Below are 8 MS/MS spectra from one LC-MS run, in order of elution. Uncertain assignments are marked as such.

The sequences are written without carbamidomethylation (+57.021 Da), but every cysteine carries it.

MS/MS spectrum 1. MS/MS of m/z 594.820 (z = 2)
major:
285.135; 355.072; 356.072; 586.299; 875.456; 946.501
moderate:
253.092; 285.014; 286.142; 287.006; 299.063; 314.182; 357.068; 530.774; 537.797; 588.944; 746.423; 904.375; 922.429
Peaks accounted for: y8 746.423, y9 875.456, y10 946.501, y11++ 537.797, b3 314.182, precursor-NH3++ 586.299
Best candidate: NKAESATAGLAR (confidence 90%)
Intensity explained: 38%; Bond coverage: 4 of 11; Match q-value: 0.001; Observed mass: 1187.625 Da; Residues the ladder does not order: S5-R12

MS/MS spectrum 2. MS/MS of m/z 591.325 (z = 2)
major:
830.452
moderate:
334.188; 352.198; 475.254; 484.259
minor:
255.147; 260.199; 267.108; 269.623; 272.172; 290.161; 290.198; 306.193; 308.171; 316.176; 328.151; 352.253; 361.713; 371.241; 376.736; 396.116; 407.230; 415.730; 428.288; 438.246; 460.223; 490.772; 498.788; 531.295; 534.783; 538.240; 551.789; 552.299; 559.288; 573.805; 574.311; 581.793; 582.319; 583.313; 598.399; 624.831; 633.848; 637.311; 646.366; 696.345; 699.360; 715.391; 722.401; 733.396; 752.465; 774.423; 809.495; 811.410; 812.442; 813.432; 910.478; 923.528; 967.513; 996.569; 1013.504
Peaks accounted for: y2 272.172, y3 371.241, y5 646.366, y6 733.396, y7 830.452, y7++ 415.730, y8 967.513, y8++ 484.259, y9++ 534.783, b3 352.198, b7 811.410, b8 910.478, y2-NH3 255.147, y6-H2O 715.391, y7-H2O 812.442, y7-NH3 813.432, y8-H2O++ 475.254, b3-H2O 334.188, precursor-H2O++ 582.319, internal PSFQ 460.223, internal PSFQV 559.288
Best candidate: LTHPSFQVPR (confidence 99%)
Intensity explained: 72%; Bond coverage: 7 of 9; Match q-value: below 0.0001; Observed mass: 1180.635 Da; Residues the ladder does not order: F6-Q7, P9-R10

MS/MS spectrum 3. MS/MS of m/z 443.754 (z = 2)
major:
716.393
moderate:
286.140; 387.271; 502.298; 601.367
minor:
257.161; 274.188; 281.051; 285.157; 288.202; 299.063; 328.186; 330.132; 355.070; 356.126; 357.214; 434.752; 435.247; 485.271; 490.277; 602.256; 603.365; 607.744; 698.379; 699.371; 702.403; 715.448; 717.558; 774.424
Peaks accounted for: y2 274.188, y3 387.271, y4 502.298, y5 601.367, y6 716.393, b3 286.140, y2-NH3 257.161, y4-NH3 485.271, y6-H2O 698.379, y6-NH3 699.371, precursor-H2O++ 434.752, internal LDV 328.186, internal DVD 330.132
Best candidate: GLDVDLVR (confidence 99%)
Intensity explained: 90%; Bond coverage: 5 of 7; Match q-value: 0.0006; Observed mass: 885.493 Da; Residues the ladder does not order: G1-L2, V7-R8

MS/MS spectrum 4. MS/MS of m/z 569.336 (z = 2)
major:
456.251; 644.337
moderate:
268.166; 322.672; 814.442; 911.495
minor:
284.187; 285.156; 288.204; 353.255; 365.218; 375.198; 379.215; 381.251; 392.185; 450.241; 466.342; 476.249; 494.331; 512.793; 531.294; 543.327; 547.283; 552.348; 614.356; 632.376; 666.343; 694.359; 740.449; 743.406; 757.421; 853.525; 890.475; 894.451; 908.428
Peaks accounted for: y3 375.198, y4 476.249, y5 547.283, y6 644.337, y6++ 322.672, y7 757.421, y7++ 379.215, y8 814.442, y9 911.495, y9++ 456.251, y10++ 512.793, b4 381.251, b5 494.331, a4 353.255, a5 466.342, internal LPG 268.166, internal PGLP 365.218
Best candidate: LLPGLPATEAR (confidence 99%)
Intensity explained: 90%; Bond coverage: 8 of 10; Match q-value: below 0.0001; Observed mass: 1136.657 Da; Residues the ladder does not order: E9-R11

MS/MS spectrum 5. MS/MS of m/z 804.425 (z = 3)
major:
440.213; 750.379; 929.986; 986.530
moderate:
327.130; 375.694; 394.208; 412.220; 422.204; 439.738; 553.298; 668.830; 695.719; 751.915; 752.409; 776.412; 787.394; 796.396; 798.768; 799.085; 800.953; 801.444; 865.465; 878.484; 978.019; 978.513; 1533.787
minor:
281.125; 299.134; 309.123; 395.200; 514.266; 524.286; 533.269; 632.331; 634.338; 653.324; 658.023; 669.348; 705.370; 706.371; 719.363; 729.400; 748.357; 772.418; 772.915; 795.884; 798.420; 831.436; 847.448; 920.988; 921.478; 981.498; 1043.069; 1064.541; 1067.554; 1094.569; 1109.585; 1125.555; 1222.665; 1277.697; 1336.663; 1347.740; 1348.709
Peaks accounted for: y4 524.286, y5 653.324, y6 750.379, y6++ 375.694, y7 878.484, y7++ 439.738, y9 1064.541, y14++ 800.953, y15++ 865.465, y16++ 929.986, y17++ 986.530, y18++ 1043.069, y18+++ 695.719, y19+++ 729.400, b3 327.130, b4 440.213, b5 553.298, b12 1347.740, b14 1533.787, b15++ 831.436, y16-H2O++ 920.988, y16-NH3++ 921.478, y17-NH3++ 978.019, b3-H2O 309.123, b4-H2O 422.204, a3 299.134, a4 412.220, precursor-H2O+++ 798.420, internal EEVR 514.266, y17-NH3++ M+1 978.513
Best candidate: [Gln->pyro-Glu]-QNTIIEEVRPLAADKPESYVR (confidence 99%)
Intensity explained: 65%; Bond coverage: 11 of 20; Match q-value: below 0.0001; Observed mass: 2410.253 Da; Residues the ladder does not order: Q1-N2, V8-A12, A13-D14, S18-R21

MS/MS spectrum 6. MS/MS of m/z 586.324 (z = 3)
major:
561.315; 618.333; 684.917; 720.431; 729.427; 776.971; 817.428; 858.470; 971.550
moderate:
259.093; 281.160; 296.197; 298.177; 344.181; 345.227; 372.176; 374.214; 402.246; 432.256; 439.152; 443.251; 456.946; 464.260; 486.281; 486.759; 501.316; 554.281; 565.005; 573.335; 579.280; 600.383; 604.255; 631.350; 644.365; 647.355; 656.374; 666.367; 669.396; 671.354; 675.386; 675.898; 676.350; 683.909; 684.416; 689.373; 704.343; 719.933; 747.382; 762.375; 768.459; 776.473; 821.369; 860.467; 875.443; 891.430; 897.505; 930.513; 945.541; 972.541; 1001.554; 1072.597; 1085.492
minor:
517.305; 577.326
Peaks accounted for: y4 464.260, y5 561.315, y5++ 281.160, y6 676.350, y7 747.382, y8 860.467, b7 669.396, b8 768.459, b9 897.505, b13++ 647.355, b6-NH3++ 298.177
Best candidate: KAGLIEGVELADPAAFR (confidence 90%)
Intensity explained: 18%; Bond coverage: 7 of 16; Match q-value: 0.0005; Observed mass: 1755.950 Da; Residues the ladder does not order: K1-G7, A14-R17
Probably co-isolated: VTLEEVVGAVR [z=2] - y3 345.227, y4 402.246, b4 443.251, y5 501.316, y6 600.383, y7 729.427, y8 858.470, y9 971.550, y10 1072.597

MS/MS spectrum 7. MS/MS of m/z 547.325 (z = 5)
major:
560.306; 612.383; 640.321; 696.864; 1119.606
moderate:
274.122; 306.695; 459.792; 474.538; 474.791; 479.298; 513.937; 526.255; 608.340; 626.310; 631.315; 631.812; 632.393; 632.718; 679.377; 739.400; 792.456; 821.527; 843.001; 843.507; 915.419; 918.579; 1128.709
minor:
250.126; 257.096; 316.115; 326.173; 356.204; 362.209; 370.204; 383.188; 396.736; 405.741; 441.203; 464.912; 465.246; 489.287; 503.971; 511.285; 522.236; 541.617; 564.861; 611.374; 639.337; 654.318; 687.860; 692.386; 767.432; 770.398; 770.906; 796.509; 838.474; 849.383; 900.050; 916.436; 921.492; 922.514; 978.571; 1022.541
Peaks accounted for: y7 821.527, y8 918.579, y8++ 459.792, y10 1128.709, y10++ 564.861, y15++ 843.001, y17+++ 632.393, b5 511.285, b6 626.310, b7 739.400, b7++ 370.204, b8 838.474, y15++ M+1 843.507
Best candidate: IDKPGDLVPLAEDLKPLPPIHTLLK (confidence 90%)
Intensity explained: 22%; Bond coverage: 8 of 24; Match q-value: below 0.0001; Observed mass: 2731.589 Da; Residues the ladder does not order: I1-G5, P9-L10, A11-K15, P16-L17, P19-K25

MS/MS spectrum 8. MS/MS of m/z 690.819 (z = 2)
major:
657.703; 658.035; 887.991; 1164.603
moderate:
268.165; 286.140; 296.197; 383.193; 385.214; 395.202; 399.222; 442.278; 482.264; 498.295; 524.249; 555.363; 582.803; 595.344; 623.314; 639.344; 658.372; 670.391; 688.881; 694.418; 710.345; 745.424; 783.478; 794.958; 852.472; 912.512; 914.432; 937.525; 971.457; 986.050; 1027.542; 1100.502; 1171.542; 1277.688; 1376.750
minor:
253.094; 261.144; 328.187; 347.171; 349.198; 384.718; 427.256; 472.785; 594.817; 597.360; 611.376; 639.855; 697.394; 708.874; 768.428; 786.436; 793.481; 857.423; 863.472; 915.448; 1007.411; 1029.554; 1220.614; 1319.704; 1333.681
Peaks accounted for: y2 261.144, b9 1007.411, y9-H2O 971.457, y10-H2O 1100.502
Best candidate: VYEAEGWDGLEL (confidence 60%); else other (confidence 40%)
Observed mass: 1379.623 Da
Probably co-isolated: VPVADVLVIHDELDLPLGR [z=3] - b3 296.197, y4 442.278, b5 482.264, y5 555.363, y6 670.391, b7 694.418, y7 783.478, b8 793.481, y8 912.512, y9 1027.542, y10 1164.603, y11 1277.688, y12 1376.750

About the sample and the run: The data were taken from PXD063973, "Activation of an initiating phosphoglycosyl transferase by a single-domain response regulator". Source organism: Myxococcus xanthus DK 1622. Sample details: strain: DK1622 background; material: cells. Peptides were generated by digestion with trypsin. Peptides were fragmented with HCD and the spectra were recorded on Orbitrap Exploris 480.